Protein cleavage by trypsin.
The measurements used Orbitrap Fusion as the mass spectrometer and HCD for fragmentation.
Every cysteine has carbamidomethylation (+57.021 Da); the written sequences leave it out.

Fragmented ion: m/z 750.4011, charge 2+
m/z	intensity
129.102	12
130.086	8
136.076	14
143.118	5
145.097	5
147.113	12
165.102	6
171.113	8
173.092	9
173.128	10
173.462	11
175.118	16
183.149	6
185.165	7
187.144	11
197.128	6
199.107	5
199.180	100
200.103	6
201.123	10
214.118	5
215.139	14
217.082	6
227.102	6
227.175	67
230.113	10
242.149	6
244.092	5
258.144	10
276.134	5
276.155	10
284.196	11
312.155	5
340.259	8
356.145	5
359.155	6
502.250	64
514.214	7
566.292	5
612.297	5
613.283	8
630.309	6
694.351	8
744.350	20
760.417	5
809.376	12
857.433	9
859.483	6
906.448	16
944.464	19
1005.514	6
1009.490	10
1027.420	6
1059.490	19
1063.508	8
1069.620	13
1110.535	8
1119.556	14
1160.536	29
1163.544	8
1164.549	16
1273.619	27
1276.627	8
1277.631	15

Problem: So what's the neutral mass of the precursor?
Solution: In daltons, 1498.788, from (m/z − 1.00728) × 2.

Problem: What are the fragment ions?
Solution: y1-H2O = 129.10, y1-NH3 = 130.09, y1 = 147.11, internal-SI-CO = 173.13, internal-LT-CO = 187.14, internal-LT-H2O = 197.13, internal-PE-CO = 199.11, a2 = 199.18, internal-SI = 201.12, internal-LT = 215.14, internal-TD = 217.08, internal-PE = 227.10, b2 = 227.18, y2-H2O = 258.14, y2 = 276.16, b3 = 340.26, internal-PEE = 356.15, y4 = 502.25, y5-H2O = 612.30, y5-NH3 = 613.28, y5 = 630.31, y6 = 744.35, y7 = 857.43, y8 = 944.46, y9 = 1059.49, y10 = 1160.54, y11 = 1273.62

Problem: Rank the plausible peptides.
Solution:
  LILTDSINQPEEK, probability 0.99
Likely also present: FQSSHHSTDITSLDQYVER (3+, m/z 750.69): y1 = 175.12, b2 = 276.13, y4 = 566.29, y5 = 694.35, y6 = 809.38, y8 = 1009.49, b9 = 1027.42, y9 = 1110.54